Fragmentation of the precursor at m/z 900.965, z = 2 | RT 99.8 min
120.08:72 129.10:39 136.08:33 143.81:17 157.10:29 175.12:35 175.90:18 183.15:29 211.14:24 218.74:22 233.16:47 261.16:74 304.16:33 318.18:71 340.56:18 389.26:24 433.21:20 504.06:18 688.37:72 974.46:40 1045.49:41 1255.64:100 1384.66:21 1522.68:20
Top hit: IFGVEPLAGNDGQQSLR [99%]
Molecular formula: C78H125N23O26; Cleavages seen: 8 of 16; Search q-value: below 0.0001; Source protein: L-threonine dehydratase catabolic TdcB (PMI1234, B4ETW4); Organism: Proteus mirabilis; Observed mass: 1799.915 Da; Order taken from the database: I1-F2, P6-L7, G9-D11, G12-L16
Peak assignments: 175.12 [y1], 688.37 [y6], 974.46 [y9], 1045.49 [y10], 1255.64 [y12], 1384.66 [y13], 261.16 [b2], 318.18 [b3], 233.16 [a2], 129.10 [int(GV-CO)], 157.10 [int(GV)], 183.15 [int(PL-CO)], 211.14 [int(PL)], 304.16 [int(FGV)], 433.21 [int(FGVE)], 120.08 [imm F]

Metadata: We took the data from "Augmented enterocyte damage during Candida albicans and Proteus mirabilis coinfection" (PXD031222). Species listed for the study: Candida albicans and Proteus mirabilis HI4320. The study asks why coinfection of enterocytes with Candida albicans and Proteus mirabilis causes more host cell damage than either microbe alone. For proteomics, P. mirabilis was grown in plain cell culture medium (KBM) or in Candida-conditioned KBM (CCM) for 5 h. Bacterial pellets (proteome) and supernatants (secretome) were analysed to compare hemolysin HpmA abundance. Conditions of this sample: strain: HI4320; medium: KBM cell culture medium; treatment: none (unconditioned medium); time: 5 h. Proteolysis: trypsin. Mass spectrometer: Q Exactive HF.